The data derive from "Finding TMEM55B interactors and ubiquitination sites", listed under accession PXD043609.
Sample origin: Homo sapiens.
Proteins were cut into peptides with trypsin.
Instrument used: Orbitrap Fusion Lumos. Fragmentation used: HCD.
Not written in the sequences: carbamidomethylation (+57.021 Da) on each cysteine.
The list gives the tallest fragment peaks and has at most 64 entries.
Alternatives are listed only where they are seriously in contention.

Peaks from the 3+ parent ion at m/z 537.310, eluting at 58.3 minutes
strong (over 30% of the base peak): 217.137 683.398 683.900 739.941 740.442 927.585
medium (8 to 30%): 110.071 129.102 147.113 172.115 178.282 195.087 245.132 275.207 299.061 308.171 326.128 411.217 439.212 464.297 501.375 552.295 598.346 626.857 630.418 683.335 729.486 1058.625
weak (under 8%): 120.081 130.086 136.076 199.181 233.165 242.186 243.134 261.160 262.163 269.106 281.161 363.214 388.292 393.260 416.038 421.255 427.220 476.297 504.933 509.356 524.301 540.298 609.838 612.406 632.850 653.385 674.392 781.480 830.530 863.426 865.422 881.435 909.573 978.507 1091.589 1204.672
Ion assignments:
- 217.137: a2
- 927.585: y8
- 683.900: y12^2+i
- 683.398: y12^2
- 740.442: y13^2+i
- 739.941: y13^2
- 308.171: int. LGH
- 129.102: y1-H2O
- 245.132: b2
- 1058.625: y9
- 439.212: int. LGHM
- 626.857: y11^2
- 630.418: y5
- 598.346: y10^2
- 552.295: b5
- 326.128: int. GHM
- 195.087: int. GH
- 275.207: y2
- 110.071: immonium H
- 464.297: y8^2
- 147.113: y1
- 501.375: y4
- 729.486: y6
- 683.335: b6
- 388.292: y3
- 524.301: a5
- 674.392: y12-H2O^2
- 269.106: int. HM
- 421.255: int. LLGH
- 830.530: y7
- 130.086: y1-NH3
- 863.426: b8-H2O
- 909.573: y8-H2O
- 653.385: int. PTVELL
- 881.435: b8
- 242.186: int. LK
- 612.406: y5-H2O
- 427.220: int. PTVE
- 243.134: int. EL
Candidate peptides:
1. MLLGHMPTVELLKK (99%)
Modifications: none
Molecular formula: C73H128N18O18S2
Intensity explained: 84%
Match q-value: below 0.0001
Protein: PCI domain-containing protein 2 (PCID2, Q5JVF3)
Residues the ladder does not order: none